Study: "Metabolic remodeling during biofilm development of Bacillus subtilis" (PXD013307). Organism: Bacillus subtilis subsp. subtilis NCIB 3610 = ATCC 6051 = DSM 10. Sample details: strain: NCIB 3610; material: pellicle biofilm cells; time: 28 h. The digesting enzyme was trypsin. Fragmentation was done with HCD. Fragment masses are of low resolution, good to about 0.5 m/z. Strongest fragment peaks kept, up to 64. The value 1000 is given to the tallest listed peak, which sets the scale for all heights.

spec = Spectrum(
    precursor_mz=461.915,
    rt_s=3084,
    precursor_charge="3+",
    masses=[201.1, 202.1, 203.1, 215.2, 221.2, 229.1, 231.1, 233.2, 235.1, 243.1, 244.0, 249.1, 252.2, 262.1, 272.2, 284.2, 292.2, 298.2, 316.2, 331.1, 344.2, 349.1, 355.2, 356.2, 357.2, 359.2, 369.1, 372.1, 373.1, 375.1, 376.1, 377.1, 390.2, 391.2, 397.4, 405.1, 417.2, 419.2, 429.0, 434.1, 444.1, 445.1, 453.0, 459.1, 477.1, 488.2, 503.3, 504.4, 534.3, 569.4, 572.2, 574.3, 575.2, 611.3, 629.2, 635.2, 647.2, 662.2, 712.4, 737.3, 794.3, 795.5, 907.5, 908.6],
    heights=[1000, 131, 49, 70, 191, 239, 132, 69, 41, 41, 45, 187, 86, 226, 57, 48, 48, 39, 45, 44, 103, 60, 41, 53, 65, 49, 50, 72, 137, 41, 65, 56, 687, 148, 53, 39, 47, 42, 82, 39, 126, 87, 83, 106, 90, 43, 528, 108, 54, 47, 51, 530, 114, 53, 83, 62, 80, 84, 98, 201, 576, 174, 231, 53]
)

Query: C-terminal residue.
Arginine, i.e. R.

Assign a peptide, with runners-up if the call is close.
DIFTIGYAIQSR
Chance of being right: 99%

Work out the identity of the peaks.
262.1 [y2]; 390.2 [y3]; 503.3 [y4]; 252.2 [y4²⁺]; 574.3 [y5]; 737.3 [y6]; 369.1 [y6²⁺]; 794.3 [y7]; 907.5 [y8]; 229.1 [b2]; 376.1 [b3]; 477.1 [b4]; 372.1 [y3-H2O]; 373.1 [y3-NH3]; 459.1 [b4-H2O]; 572.2 [b5-H2O]; 629.2 [b6-H2O]; 201.1 [a2]; 391.2 [y3+i]; 504.4 [y4+i]; 575.2 [y5+i]; 795.5 [y7+i]; 908.6 [y8+i]

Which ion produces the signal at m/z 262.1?
The m/z 262.1 peak is y2, meaning the last 2 residues (SR), charge 1+.